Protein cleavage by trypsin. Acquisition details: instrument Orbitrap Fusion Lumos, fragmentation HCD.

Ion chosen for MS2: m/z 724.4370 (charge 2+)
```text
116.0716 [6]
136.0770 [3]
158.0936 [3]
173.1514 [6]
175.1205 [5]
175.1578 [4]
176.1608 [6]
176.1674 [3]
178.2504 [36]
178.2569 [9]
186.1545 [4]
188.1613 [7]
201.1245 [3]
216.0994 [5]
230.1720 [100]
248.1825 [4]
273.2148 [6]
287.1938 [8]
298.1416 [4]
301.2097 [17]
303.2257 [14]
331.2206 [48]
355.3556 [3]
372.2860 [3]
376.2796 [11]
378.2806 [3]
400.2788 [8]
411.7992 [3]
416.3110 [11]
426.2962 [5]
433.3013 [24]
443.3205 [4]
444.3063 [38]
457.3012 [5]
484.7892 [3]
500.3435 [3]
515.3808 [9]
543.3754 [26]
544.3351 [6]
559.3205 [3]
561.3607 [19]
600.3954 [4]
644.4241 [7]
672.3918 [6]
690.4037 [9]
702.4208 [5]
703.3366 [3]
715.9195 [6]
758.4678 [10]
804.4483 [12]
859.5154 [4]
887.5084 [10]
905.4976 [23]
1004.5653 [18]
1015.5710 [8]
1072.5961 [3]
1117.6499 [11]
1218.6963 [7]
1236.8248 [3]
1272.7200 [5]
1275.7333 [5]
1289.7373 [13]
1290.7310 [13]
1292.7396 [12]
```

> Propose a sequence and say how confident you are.
* [+229.1629]-TIVTNEQGK[+229.1629] | 0.99

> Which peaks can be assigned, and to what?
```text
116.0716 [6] none
136.0770 [3] none
158.0936 [3] none
173.1514 [6] none
175.1205 [5] none
175.1578 [4] none
176.1608 [6] none
176.1674 [3] none
178.2504 [36] none
178.2569 [9] none
186.1545 [4] none
188.1613 [7] none
201.1245 [3] VT internal
216.0994 [5] TN internal
230.1720 [100] cleaved tag
248.1825 [4] none
273.2148 [6] none
287.1938 [8] none
298.1416 [4] none
301.2097 [17] none
303.2257 [14] a1
331.2206 [48] b1
355.3556 [3] none
372.2860 [3] none
376.2796 [11] y1
378.2806 [3] none
400.2788 [8] none
411.7992 [3] none
416.3110 [11] a2
426.2962 [5] b2-H2O
433.3013 [24] y2
443.3205 [4] none
444.3063 [38] b2
457.3012 [5] none
484.7892 [3] none
500.3435 [3] none
515.3808 [9] a3
543.3754 [26] b3
544.3351 [6] y3-NH3
559.3205 [3] none
561.3607 [19] y3
600.3954 [4] none
644.4241 [7] b4
672.3918 [6] y4-H2O
690.4037 [9] y4
702.4208 [5] none
703.3366 [3] none
715.9195 [6] parent-NH3^2
758.4678 [10] b5
804.4483 [12] y5
859.5154 [4] a6
887.5084 [10] b6
905.4976 [23] y6
1004.5653 [18] y7
1015.5710 [8] b7
1072.5961 [3] b8
1117.6499 [11] y8
1218.6963 [7] none
1236.8248 [3] none
1272.7200 [5] none
1275.7333 [5] none
1289.7373 [13] none
1290.7310 [13] none
1292.7396 [12] none
```

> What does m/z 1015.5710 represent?
m/z 1015.5710 is b7: the first 7 residues (TIVTNEQ), charge 1+.

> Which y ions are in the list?
y1, y2, y3, y4, y5, y6, y7 and y8.

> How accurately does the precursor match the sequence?
Against the calculated m/z of 724.4297, the error is +10.1 ppm.

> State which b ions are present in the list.
b1, b2, b3, b4, b5, b6, b7 and b8.